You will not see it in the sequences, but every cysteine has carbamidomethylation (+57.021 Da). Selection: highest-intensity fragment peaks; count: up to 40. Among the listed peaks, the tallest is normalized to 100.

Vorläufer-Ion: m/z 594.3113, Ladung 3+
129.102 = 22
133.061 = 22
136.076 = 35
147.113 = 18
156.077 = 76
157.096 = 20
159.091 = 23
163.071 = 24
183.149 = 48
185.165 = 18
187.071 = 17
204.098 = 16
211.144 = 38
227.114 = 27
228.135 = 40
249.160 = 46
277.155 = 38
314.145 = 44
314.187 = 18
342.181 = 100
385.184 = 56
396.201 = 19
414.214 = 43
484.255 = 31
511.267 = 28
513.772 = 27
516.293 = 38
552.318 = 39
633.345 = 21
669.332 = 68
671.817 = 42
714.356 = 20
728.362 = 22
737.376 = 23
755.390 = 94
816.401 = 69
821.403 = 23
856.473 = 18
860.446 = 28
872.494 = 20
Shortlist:
1. QWVPPFPLFGQVASAH (99%)
Modifications: none
Formula: C87H121N21O20
Precursor error: +1.3 ppm
Protein's organism: Psylliodes chrysocephalus
Measured neutral mass: 1779.912 Da
Peptide ends: one end was not made by the enzyme
Stretches of unproven order: Q1-V3, P5-F6, P7-L8, G10-Q11
Identified fragments:
129.102 = 22 (?)
133.061 = 22 (?)
136.076 = 35 (?)
147.113 = 18 (?)
156.077 = 76 (y1)
157.096 = 20 (?)
159.091 = 23 (immonium W)
163.071 = 24 (?)
183.149 = 48 (internal PL-CO)
185.165 = 18 (?)
187.071 = 17 (?)
204.098 = 16 (?)
211.144 = 38 (internal PL)
227.114 = 27 (y2)
228.135 = 40 (internal QV)
249.160 = 46 (?)
277.155 = 38 (?)
314.145 = 44 (y3)
314.187 = 18 (?)
342.181 = 100 (internal PPF)
385.184 = 56 (y4)
396.201 = 19 (b3-H2O)
414.214 = 43 (b3)
484.255 = 31 (y5)
511.267 = 28 (b4)
513.772 = 27 (y10^2+)
516.293 = 38 (?)
552.318 = 39 (internal PPFPL)
633.345 = 21 (?)
669.332 = 68 (y7)
671.817 = 42 (?)
714.356 = 20 (?)
728.362 = 22 (?)
737.376 = 23 (b6-H2O)
755.390 = 94 (b6)
816.401 = 69 (y8)
821.403 = 23 (?)
856.473 = 18 (?)
860.446 = 28 (?)
872.494 = 20 (?)

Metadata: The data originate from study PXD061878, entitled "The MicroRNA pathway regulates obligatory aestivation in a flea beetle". Sample from Psylliodes chrysocephalus. Experimental condition: material: whole body, adult females (pool of 4). The protease here was trypsin. For these measurements the instrument was Q Exactive and fragmentation was done by HCD.